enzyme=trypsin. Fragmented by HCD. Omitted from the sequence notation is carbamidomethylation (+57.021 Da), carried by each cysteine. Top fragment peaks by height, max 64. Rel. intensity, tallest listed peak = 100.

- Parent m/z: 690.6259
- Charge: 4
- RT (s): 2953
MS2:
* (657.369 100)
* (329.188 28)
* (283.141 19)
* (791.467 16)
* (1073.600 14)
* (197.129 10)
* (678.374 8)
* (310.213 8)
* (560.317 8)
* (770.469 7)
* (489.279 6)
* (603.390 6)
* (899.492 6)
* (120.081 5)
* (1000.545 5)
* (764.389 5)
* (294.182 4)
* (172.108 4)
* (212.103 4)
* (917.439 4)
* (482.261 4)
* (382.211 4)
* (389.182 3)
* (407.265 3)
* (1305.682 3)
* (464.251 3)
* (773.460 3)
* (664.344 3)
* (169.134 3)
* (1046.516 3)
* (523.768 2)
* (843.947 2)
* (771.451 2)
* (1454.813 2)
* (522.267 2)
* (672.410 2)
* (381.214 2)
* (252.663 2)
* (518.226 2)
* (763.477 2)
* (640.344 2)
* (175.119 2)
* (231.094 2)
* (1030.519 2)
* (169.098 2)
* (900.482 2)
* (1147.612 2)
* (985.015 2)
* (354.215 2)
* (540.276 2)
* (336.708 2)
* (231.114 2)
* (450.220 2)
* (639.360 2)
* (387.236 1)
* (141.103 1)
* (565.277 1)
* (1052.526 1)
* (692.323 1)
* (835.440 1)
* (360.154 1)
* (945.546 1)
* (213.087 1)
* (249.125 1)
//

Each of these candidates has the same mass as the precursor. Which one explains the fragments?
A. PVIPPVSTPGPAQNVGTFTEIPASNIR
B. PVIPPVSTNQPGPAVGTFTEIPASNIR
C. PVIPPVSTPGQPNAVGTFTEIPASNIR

Answer: C (PVIPPVSTPGQPNAVGTFTEIPASNIR). Ion types: b and y; matched: 17 for A, 16 for B and 19 for C.

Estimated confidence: 0.99
Marked peaks: {"120.08": "imm(F)", "141.10": "internal PA-28", "169.10": "internal PA", "169.13": "a2", "175.12": "y1", "197.13": "b2", "212.10": "internal PN", "231.11": "internal TF-18", "249.13": "internal TF", "283.14": "internal PGQ", "294.18": "internal PPV", "310.21": "b3", "329.19": "y6(2+)", "381.21": "internal PPVS", "382.21": "internal PNAV", "407.27": "b4", "482.26": "internal PPVST", "489.28": "y4", "540.28": "internal PNAVGT", "560.32": "y5", "565.28": "internal PGQPNA", "603.39": "b6", "639.36": "y6-18", "640.34": "y6-17", "657.37": "y6", "672.41": "b7-18", "763.48": "a8", "773.46": "b8-18", "791.47": "b8", "835.44": "y16-17(2+)", "843.95": "y16(2+)", "899.49": "y8", "945.55": "b10", "985.02": "y19(2+)", "1000.55": "y9", "1073.60": "b11", "1147.61": "y10", "1305.68": "y12", "1454.81": "b15"}